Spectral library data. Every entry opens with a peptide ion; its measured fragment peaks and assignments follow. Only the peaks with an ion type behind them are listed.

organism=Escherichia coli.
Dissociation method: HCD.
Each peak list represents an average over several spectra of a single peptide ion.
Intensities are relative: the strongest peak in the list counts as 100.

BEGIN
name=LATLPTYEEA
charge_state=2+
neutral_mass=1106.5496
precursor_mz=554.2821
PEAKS
84.045 35.2 = E-18 immonium
86.097 100.0 = L/I immonium
90.055 53.2 = y1
102.055 87.8 = E immonium
136.076 72.4 = Y immonium
157.134 27.0 = a2
181.097 12.4 = internal PT-18
185.128 35.1 = b2
199.108 15.5 = internal PT
201.087 94.2 = y2-18
219.097 14.2 = y2
241.082 21.3 = internal EE-18
259.092 12.6 = internal EE
265.118 11.0 = internal TY
268.165 47.2 = b3-18
286.176 39.0 = b3
293.113 18.9 = internal YE
330.129 8.6 = y3-18
344.160 14.7 = internal PTY-18
362.171 11.9 = internal PTY
381.249 15.0 = b4-18
399.260 6.8 = b4
422.155 7.8 = internal YEE
491.214 28.8 = internal PTYE
579.351 7.2 = b6-18
620.256 12.9 = internal PTYEE
709.304 12.8 = y6
END
Confidence: 99%

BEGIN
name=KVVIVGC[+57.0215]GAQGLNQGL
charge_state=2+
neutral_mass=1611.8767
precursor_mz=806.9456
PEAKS
299.171 80.0 = y3-18
317.183 35.9 = y3
327.239 61.3 = b3
414.199 45.9 = y4-17
440.323 76.0 = b4
511.397 38.7 = a5
539.392 100.0 = b5
884.503 35.4 = b9
1012.562 40.7 = b10
1069.581 44.1 = b11
1182.668 59.3 = b12
1296.712 34.2 = b13
END
Confidence: 99%